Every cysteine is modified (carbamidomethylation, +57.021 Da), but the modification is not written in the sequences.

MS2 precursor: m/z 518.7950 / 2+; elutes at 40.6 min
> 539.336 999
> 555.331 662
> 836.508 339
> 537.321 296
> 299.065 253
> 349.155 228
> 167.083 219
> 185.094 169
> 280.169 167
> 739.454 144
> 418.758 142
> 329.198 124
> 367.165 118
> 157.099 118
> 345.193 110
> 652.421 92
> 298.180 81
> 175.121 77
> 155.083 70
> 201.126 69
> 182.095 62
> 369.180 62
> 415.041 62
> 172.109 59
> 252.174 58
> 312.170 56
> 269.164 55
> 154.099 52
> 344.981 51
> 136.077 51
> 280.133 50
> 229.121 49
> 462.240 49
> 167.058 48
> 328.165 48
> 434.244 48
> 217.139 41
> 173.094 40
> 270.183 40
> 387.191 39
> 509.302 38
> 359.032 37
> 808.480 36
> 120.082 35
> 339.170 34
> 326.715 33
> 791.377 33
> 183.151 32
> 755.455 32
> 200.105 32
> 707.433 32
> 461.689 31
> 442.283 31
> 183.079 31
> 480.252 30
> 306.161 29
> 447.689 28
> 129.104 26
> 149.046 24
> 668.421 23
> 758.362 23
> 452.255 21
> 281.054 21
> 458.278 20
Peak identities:
ion	m/z
y1	175.121
y3	329.198
y4	442.283
y5	539.336
y6	652.421
y6^2+	326.715
y7	739.454
y8	836.508
y8^2+	418.758
y3-NH3	312.170
b2-H2O	183.079
b3-H2O	280.133
b4-H2O	367.165
b5-H2O	480.252
a2	173.094
internal PSL-H2O	280.169
internal PSL	298.180
Proposed peptide: Q[Deamidated]APSLPLPGR, highly likely; else QAPSLPLPGR picked at isotope +1, less likely
Deamidation and a 13C precursor both add about 1 Da.
PTMs: deamidation on Q1 | Calculated mass: 1035.5713 Da | Backbone bonds with an ion: 7 of 9 | From protein: Lysyl oxidase homolog 1 (LOXL1, Q08397) | Species: Homo sapiens | Precursor neutral mass: 1035.575 Da

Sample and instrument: Source species: Homo sapiens. enzyme=trypsin. Fragmentation type: HCD.